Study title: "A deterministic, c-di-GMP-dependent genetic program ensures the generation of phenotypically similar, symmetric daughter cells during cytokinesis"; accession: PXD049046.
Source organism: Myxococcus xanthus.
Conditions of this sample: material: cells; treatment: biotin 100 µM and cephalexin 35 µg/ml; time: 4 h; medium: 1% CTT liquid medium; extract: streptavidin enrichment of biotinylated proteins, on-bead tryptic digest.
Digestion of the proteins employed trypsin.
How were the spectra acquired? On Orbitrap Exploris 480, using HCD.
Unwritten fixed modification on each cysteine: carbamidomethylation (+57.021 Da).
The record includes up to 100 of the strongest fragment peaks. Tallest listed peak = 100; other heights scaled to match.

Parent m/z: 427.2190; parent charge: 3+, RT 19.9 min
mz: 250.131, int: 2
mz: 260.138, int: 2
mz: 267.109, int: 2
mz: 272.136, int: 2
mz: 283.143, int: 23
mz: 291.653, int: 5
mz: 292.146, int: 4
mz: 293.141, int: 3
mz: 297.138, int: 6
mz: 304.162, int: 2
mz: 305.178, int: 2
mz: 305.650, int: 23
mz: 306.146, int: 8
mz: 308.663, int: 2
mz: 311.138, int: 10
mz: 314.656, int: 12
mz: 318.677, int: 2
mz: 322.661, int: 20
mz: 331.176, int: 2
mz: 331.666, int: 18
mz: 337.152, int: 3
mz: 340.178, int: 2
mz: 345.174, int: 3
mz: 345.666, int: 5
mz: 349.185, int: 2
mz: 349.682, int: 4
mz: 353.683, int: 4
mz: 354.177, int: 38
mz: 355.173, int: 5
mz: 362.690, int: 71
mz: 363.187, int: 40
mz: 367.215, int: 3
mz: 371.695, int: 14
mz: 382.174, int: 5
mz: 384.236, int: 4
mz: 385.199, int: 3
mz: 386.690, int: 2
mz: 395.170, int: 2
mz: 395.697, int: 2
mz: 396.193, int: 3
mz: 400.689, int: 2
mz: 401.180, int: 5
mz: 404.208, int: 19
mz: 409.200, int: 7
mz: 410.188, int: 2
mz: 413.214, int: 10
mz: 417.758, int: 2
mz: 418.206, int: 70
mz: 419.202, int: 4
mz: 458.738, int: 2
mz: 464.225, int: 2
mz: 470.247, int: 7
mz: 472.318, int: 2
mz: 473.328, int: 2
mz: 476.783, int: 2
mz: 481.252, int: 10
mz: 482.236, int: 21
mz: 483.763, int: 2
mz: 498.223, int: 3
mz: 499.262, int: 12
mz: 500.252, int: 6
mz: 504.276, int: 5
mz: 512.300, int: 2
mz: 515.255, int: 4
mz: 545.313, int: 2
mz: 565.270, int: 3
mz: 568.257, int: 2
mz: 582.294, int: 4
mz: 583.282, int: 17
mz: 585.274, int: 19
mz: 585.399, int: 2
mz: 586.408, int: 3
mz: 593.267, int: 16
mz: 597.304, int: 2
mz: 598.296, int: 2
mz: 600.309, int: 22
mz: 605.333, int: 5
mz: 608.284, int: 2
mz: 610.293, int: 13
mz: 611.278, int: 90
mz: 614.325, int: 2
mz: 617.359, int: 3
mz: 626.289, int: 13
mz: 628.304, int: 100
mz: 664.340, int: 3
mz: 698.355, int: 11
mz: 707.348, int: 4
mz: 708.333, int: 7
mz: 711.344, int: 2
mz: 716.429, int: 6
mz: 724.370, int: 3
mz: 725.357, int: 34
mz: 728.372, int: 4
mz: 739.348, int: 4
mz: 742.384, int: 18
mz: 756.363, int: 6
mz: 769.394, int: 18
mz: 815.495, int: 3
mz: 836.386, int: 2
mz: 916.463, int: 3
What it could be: {"TVYFALN(+0.98)GHTR": "low"}
Fragment assignments: y5(2+) (293.141); y6(2+) (349.682); y7(2+) (385.199); y8(2+) (458.738); y4 (470.247); b5 (582.294); y5 (585.274); y6 (698.355); y7 (769.394); y8 (916.463)